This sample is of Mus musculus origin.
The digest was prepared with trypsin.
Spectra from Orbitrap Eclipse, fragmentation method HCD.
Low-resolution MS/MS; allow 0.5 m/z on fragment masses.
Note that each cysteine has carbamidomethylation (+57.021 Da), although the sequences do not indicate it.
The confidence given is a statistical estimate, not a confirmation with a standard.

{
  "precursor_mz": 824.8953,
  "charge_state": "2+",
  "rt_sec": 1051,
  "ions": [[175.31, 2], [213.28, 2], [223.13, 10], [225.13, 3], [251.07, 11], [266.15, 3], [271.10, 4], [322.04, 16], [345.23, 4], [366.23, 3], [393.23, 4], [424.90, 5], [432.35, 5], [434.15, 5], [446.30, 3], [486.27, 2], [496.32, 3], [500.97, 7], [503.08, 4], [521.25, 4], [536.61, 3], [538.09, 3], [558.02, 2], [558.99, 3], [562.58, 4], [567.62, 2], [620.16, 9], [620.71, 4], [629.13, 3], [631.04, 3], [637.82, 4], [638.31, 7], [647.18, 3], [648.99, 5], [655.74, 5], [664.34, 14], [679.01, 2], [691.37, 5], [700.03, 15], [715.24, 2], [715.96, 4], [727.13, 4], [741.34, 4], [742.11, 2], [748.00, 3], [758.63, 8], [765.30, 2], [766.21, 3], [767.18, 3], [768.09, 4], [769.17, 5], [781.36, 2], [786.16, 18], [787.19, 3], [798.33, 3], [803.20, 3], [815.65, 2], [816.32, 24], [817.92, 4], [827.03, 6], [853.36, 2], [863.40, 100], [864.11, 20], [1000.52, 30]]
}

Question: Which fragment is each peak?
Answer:
  496.32 y4+
  638.31 y6+
  863.40 y8+
  1000.52 y9+
  664.34 y12++
  700.03 y13++
  251.07 b2+
  322.04 b3+
  393.23 b4+
  521.25 b5+
  786.16 b7+
  503.08 b5-H2O+
  769.17 b7-NH3+
  223.13 a2+
  787.19 b7+ 13C

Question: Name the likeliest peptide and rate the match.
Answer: SYAAQQHPQAAASYR
Reliability: very strong
Lower-ranked matches: none close

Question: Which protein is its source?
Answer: RNA-binding protein 14 (Rbm14, Q8C2Q3), residues 527 to 541.

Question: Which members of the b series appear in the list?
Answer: b2, b3, b4, b5 and b7.

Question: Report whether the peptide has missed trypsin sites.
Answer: No, none.